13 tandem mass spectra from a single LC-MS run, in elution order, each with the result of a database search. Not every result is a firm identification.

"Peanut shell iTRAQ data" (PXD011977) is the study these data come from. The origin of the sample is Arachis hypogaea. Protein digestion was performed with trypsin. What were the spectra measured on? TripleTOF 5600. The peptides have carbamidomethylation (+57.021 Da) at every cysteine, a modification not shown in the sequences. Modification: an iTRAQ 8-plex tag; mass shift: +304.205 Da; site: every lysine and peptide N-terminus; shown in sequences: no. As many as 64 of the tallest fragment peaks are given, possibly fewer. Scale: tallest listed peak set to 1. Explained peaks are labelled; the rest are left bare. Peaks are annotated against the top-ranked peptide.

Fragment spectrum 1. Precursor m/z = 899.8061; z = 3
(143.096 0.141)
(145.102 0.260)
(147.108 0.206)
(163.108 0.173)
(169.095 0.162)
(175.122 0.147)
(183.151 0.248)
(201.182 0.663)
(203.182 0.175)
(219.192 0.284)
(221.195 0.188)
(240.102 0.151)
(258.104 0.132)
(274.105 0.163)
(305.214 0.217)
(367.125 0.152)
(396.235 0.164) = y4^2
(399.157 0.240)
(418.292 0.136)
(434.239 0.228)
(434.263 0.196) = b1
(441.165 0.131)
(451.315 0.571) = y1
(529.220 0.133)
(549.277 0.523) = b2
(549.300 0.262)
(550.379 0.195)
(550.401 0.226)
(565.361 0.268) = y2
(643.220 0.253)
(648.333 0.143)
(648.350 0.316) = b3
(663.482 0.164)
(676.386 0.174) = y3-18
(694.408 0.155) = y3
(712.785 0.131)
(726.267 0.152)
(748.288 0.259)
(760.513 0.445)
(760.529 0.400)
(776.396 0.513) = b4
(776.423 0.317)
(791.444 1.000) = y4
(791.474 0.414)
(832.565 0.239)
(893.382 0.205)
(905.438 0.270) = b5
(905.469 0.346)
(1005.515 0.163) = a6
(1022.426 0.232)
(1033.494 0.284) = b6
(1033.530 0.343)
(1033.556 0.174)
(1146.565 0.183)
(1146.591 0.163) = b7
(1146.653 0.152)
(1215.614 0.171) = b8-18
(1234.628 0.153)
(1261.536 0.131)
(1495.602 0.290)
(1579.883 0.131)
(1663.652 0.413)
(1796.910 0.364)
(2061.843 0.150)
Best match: EDVQEQISATENGTVPENK selected as M+1 [low] or EDVQEQISATEN[+0.9840]GTVPENK [very low]
The extra dalton could be deamidation or an isotope peak.
Protein's organism: Arachis hypogaea

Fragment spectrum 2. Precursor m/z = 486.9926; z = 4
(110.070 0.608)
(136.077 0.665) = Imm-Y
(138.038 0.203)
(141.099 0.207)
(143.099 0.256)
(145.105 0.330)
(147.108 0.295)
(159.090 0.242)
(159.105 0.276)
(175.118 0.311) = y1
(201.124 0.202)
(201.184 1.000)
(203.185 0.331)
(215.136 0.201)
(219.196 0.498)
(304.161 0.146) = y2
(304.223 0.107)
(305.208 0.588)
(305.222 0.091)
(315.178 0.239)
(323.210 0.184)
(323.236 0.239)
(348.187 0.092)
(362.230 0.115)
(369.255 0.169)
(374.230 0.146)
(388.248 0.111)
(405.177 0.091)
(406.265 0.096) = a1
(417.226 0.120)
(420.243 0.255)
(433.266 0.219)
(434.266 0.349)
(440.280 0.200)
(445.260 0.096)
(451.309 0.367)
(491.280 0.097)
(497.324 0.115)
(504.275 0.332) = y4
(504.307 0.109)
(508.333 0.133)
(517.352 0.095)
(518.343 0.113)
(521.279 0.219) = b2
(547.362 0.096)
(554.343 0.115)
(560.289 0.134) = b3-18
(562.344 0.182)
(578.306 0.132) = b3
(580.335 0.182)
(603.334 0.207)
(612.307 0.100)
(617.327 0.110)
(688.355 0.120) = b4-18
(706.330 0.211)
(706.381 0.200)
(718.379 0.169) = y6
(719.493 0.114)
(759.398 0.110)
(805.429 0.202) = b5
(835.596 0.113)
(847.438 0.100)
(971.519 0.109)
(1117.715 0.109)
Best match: ESGQVEYEDVSLER selected as M+1 [high]
Modifications: only the fixed ones; Bond coverage: 7 of 13

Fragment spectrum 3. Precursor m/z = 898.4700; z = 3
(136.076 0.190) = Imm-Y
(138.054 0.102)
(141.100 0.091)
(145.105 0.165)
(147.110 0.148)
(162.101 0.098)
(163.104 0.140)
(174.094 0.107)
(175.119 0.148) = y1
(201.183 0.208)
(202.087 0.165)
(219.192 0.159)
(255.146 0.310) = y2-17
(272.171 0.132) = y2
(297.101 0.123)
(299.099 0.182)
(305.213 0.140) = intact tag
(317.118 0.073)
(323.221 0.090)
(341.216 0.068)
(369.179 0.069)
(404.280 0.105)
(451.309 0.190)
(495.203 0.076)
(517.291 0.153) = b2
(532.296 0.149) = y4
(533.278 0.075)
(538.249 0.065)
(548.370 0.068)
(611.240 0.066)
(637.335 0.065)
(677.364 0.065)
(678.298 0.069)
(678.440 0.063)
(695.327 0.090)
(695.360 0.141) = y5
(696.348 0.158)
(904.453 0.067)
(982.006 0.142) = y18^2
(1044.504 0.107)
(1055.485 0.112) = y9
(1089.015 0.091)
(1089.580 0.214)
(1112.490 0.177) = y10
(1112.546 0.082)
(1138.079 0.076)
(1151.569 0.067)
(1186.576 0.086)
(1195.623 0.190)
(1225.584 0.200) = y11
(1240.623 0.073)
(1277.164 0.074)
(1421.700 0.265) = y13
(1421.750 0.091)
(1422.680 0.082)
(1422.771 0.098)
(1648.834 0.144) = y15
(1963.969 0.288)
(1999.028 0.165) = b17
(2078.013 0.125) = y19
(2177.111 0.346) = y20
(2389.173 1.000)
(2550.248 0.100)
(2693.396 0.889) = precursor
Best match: PDVDNSLARPVLGGSSEYPYPR [high]
Modifications: only the fixed ones; Bond coverage: 12 of 21; Protein's organism: Arachis hypogaea; Specificity: one end was not made by the enzyme

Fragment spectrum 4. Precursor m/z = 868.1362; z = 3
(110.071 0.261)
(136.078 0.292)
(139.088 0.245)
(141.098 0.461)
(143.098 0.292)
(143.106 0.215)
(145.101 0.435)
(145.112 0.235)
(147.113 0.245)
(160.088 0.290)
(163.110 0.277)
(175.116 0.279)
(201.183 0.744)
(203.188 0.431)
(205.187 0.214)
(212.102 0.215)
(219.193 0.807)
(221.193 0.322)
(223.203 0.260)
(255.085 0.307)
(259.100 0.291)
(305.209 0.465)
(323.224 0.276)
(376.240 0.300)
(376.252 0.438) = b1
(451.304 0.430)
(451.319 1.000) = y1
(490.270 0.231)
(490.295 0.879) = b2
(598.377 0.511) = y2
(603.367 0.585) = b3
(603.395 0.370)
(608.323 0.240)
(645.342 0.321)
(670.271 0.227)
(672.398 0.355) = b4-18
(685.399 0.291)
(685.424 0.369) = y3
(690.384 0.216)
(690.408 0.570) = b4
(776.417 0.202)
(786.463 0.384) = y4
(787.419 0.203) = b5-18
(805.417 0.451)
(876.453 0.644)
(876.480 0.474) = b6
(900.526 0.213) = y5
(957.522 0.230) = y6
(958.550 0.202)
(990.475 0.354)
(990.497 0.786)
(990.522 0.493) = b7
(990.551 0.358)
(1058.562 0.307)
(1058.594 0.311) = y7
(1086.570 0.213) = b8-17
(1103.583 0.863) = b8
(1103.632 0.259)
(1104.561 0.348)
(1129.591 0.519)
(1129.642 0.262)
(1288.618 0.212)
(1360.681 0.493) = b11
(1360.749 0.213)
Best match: ANLSN[+0.9840]ANLEGALATGNTSFK [fairly high]
Modifications: deamidation on N5; Bond coverage: 15 of 19

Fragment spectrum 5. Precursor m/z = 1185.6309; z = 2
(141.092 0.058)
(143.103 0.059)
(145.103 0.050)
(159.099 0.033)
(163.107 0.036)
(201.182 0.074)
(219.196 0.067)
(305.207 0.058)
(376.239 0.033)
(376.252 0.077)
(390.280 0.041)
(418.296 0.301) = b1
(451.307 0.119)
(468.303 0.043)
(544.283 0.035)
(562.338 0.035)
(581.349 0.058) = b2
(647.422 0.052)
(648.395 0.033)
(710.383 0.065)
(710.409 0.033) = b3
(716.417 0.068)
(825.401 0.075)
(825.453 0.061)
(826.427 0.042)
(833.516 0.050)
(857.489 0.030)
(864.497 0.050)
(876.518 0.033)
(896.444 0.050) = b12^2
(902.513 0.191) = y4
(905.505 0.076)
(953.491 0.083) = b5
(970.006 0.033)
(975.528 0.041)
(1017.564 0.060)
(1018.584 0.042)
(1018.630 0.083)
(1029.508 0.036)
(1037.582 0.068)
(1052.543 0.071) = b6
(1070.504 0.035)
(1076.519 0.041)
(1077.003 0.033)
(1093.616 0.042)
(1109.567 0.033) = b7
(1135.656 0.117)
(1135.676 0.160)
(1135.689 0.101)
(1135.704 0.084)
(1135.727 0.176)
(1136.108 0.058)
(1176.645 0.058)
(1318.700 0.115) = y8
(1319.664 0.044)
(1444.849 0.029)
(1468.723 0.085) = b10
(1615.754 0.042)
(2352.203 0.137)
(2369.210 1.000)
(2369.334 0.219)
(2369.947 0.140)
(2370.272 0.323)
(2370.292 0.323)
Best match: LYEDQVGLMDWHQK [high]
Modifications: only the fixed ones; Bond coverage: 8 of 13; Protein's organism: Arachis hypogaea; Specificity: one end was not made by the enzyme

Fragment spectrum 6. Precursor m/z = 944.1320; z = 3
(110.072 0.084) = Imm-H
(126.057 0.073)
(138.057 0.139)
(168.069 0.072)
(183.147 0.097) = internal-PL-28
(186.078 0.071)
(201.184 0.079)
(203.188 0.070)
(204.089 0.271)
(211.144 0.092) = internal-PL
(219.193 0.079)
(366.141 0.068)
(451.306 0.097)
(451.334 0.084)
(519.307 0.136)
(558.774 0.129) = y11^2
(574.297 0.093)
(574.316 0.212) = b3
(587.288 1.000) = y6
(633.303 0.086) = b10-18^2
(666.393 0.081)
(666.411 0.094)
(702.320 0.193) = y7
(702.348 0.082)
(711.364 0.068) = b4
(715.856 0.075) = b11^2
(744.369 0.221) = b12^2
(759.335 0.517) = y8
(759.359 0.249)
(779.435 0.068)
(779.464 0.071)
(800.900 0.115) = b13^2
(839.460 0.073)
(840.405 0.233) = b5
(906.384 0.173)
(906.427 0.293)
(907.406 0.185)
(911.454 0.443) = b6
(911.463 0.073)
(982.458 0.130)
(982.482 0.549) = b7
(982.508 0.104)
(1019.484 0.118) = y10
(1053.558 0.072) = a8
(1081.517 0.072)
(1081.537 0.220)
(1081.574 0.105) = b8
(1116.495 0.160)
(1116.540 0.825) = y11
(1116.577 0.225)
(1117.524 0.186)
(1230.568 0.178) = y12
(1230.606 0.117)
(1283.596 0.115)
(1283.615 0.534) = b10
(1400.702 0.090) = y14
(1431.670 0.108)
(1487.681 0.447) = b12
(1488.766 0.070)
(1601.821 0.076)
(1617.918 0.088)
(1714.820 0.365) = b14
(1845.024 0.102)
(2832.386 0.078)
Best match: GPDHEAAVSDFGLNPLFGN[+0.9840]GGPSNR [high]
Modifications: deamidation on N19; Bond coverage: 15 of 24

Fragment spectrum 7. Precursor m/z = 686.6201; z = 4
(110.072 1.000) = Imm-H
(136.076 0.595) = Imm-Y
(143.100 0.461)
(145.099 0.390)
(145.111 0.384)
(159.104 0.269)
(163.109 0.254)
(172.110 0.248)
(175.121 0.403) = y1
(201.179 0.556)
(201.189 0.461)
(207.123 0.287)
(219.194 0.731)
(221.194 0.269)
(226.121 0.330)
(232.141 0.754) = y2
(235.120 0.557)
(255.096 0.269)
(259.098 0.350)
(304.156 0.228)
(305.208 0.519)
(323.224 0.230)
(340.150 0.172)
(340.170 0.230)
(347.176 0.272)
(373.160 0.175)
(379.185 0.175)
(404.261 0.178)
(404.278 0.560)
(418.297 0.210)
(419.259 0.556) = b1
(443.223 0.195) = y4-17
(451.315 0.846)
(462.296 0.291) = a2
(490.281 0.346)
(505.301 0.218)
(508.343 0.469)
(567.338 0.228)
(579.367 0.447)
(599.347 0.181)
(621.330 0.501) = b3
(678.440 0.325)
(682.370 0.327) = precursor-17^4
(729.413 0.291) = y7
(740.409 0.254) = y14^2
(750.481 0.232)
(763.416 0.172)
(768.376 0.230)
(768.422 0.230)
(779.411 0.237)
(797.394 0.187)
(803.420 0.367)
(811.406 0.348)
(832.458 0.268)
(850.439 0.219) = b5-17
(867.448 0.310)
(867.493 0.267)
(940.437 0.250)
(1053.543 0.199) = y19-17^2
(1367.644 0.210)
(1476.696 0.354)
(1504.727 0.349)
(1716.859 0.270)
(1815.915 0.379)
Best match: NAMFVPHYTLNAHTIVVALN[+0.9840]GR [very low]

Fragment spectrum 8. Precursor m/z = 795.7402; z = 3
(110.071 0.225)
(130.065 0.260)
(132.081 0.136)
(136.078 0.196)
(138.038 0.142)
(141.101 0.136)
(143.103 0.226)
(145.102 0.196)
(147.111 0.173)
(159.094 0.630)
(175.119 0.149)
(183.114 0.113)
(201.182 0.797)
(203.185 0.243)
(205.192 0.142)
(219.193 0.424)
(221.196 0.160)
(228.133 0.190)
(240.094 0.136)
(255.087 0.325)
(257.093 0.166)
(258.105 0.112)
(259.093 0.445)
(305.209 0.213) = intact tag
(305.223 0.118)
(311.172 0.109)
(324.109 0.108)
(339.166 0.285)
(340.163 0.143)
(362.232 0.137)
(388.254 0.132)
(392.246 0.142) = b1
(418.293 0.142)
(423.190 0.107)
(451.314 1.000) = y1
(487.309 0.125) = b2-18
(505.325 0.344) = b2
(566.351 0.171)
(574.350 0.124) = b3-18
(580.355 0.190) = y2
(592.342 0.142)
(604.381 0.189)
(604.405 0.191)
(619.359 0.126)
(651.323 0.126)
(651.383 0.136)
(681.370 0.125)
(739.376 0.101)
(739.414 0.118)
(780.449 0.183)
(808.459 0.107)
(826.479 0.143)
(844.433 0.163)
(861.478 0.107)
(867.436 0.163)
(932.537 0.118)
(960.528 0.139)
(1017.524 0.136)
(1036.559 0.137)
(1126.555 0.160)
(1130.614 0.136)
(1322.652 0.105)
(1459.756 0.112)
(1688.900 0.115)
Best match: SLSFSFNNFEQEAEK [medium]

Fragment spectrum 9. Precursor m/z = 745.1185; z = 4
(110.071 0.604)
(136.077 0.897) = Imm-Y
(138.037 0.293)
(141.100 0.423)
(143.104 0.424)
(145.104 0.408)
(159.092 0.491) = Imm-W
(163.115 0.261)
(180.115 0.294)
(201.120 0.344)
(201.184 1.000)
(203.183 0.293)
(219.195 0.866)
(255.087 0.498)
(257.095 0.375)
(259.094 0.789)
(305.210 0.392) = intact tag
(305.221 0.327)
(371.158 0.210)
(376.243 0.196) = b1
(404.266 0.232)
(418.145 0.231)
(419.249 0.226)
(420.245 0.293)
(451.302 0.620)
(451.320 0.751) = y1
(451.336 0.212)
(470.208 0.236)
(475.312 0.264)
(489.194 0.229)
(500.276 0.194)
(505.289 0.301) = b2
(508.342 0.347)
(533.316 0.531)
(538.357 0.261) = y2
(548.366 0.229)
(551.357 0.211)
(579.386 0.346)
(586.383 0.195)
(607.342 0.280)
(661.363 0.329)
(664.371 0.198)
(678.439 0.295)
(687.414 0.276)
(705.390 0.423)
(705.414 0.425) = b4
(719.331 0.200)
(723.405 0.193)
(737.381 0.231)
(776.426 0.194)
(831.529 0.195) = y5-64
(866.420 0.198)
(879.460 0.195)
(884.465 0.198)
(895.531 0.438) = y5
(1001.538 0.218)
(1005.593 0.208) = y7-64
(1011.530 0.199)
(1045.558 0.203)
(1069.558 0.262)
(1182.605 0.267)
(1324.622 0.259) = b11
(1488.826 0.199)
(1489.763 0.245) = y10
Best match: AETVFEGDGGGYYAWSSPM[+15.9949]LSK selected as M+1 [medium] or AETVFEGDGGGYYAWSSP[+15.9949]MLSK selected as M+1 [very low]
Too few site-determining ions to place the modification firmly.
Protein's organism: Arachis hypogaea

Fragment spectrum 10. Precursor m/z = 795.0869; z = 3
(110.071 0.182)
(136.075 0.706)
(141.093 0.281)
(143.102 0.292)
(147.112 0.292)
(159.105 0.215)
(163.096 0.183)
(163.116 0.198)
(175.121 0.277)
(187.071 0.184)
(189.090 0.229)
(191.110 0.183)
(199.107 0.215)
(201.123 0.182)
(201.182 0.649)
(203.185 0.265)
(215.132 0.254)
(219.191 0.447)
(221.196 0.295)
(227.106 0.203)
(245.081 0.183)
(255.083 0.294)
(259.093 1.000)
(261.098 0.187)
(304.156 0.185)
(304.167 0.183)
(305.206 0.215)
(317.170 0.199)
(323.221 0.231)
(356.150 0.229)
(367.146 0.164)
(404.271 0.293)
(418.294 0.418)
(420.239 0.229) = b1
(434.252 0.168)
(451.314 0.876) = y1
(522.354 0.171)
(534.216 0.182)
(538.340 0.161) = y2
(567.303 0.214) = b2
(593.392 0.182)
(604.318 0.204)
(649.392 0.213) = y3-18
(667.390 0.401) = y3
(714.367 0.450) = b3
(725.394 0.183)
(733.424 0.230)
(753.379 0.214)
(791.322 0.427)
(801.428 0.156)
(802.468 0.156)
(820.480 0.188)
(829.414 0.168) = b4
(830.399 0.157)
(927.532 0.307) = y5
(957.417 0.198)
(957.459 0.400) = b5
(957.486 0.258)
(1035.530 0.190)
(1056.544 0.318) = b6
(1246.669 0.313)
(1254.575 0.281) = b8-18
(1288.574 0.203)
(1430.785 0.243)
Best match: DFFN[+0.9840]QVESLAFLESK [medium] or DFFNQ[+0.9840]VESLAFLESK [very low]
Too few site-determining ions to place the modification firmly.

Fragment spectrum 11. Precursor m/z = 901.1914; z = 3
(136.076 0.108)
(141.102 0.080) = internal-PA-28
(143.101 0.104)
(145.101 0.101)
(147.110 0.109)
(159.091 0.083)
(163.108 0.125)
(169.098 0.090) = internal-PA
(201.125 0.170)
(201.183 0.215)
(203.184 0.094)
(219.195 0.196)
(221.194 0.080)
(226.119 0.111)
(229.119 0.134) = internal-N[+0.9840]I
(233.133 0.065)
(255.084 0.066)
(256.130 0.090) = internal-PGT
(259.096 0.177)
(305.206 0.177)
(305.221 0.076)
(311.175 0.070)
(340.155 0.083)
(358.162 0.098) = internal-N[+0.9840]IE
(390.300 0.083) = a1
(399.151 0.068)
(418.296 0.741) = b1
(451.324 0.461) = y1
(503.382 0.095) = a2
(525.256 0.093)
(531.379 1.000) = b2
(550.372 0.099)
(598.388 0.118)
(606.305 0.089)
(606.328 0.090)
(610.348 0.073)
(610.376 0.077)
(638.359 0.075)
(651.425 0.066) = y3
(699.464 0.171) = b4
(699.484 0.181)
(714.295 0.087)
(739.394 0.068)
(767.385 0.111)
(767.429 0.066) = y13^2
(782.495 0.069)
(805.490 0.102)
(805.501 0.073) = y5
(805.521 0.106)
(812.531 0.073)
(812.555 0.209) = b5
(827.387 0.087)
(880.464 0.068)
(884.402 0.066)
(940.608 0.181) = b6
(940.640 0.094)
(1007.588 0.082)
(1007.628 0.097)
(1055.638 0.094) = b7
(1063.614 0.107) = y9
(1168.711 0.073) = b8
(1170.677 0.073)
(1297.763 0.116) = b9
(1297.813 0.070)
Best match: LIPAIQN[+0.9840]IEIVEGSGGPGTVK [high]
Modifications: deamidation on N7; Bond coverage: 12 of 20; Protein's organism: Arachis hypogaea

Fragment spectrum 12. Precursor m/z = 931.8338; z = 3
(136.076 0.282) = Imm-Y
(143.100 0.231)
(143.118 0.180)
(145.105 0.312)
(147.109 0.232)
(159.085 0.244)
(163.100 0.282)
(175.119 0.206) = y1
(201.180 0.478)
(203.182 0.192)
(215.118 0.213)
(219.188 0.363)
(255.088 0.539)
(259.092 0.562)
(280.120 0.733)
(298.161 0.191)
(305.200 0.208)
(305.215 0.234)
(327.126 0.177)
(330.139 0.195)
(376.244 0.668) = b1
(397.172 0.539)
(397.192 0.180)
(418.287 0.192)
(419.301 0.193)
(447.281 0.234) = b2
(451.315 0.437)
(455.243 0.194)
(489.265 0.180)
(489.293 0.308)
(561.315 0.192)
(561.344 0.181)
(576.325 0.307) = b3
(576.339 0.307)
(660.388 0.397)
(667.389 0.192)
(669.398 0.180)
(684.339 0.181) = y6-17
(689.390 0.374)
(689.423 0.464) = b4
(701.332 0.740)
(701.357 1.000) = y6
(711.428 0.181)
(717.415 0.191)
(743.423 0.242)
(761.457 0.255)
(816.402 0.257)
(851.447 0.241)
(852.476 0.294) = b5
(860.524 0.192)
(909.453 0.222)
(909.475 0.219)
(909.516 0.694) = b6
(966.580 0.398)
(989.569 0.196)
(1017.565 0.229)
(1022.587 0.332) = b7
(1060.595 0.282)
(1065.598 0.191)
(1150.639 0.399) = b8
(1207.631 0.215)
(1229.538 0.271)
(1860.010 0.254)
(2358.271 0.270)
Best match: AAELYGLQILADGIQDDPNN[+0.9840]VTR selected as M+2 [low] or AAELYGLQILADGIQDDPN[+0.9840]NVTR selected as M+2 [very low]

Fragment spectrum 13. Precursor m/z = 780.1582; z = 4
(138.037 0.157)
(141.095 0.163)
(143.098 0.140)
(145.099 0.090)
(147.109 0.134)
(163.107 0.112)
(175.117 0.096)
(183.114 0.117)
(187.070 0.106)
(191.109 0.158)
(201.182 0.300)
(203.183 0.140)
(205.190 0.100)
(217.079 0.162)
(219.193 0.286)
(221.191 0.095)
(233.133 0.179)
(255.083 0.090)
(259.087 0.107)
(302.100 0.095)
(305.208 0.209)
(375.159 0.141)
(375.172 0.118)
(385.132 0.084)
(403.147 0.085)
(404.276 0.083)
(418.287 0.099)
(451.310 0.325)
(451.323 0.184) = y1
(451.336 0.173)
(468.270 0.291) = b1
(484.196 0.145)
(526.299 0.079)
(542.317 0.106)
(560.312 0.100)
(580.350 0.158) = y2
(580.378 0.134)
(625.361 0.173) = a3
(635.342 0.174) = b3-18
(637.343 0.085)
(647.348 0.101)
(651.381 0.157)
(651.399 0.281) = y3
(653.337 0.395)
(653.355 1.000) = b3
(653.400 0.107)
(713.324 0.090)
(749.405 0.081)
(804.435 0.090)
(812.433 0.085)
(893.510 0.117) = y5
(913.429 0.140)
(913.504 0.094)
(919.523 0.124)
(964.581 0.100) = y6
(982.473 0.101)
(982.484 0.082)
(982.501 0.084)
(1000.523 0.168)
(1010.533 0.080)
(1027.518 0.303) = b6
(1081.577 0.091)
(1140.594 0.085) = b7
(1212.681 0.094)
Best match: YGQPYNINADTVAGELAAALEAEK selected as M+1 [low] or YGQPYNIN[+0.9840]ADTVAGELAAALEAEK [very low]
The extra dalton could be deamidation or an isotope peak.